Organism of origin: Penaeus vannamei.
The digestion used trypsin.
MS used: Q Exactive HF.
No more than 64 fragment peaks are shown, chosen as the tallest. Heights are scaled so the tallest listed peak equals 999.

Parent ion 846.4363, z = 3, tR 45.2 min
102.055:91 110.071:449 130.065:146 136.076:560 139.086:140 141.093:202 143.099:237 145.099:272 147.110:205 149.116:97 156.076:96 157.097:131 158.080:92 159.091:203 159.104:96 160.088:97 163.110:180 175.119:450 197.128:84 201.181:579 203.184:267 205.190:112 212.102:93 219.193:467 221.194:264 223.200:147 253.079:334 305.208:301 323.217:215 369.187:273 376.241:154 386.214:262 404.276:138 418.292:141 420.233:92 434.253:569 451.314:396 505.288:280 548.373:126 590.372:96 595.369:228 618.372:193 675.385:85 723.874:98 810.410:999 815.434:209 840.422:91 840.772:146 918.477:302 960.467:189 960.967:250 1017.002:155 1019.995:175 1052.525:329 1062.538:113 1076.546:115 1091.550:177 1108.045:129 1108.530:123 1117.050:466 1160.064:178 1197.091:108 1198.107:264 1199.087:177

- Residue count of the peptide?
  Residues: 22.

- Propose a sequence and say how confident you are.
  [+304.2054]-EALGGADSGLRDFESATGIPNR
Estimated confidence: 99%

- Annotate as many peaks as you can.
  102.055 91 immonium E
110.071 449 none
130.065 146 none
136.076 560 none
139.086 140 none
141.093 202 none
143.099 237 none
145.099 272 none
147.110 205 none
149.116 97 none
156.076 96 none
157.097 131 none
158.080 92 none
159.091 203 none
159.104 96 none
160.088 97 none
163.110 180 none
175.119 450 y1
197.128 84 none
201.181 579 none
203.184 267 none
205.190 112 none
212.102 93 none
219.193 467 none
221.194 264 none
223.200 147 none
253.079 334 none
305.208 301 none
323.217 215 none
369.187 273 y3-NH3
376.241 154 none
386.214 262 y3
404.276 138 none
418.292 141 none
420.233 92 none
434.253 569 b1
451.314 396 none
505.288 280 b2
548.373 126 none
590.372 96 a3
595.369 228 none
618.372 193 b3
675.385 85 b4
723.874 98 b12 2+
810.410 999 y15 2+
815.434 209 y8
840.422 91 p-H2O 3+
840.772 146 p-NH3 3+
918.477 302 b7
960.467 189 y19 2+
960.967 250 y19 2+ iso1
1017.002 155 y20 2+
1019.995 175 b18 2+
1052.525 329 y21 2+
1062.538 113 b9
1076.546 115 b19 2+
1091.550 177 y10
1108.045 129 none
1108.530 123 none
1117.050 466 none
1160.064 178 none
1197.091 108 none
1198.107 264 none
1199.087 177 none

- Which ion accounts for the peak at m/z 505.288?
  m/z 505.288 is labelled b2, which refers to the first 2 residues (EA), charge 1+.

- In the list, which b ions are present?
  b1, b2, b3, b4, b7, b9, b12, b18 and b19.

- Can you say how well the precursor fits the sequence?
  The mass error is +1.8 ppm, as the calculated m/z is 846.4348.

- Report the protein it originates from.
  Hemocyanin (A0A088MK65), residues 562 to 583.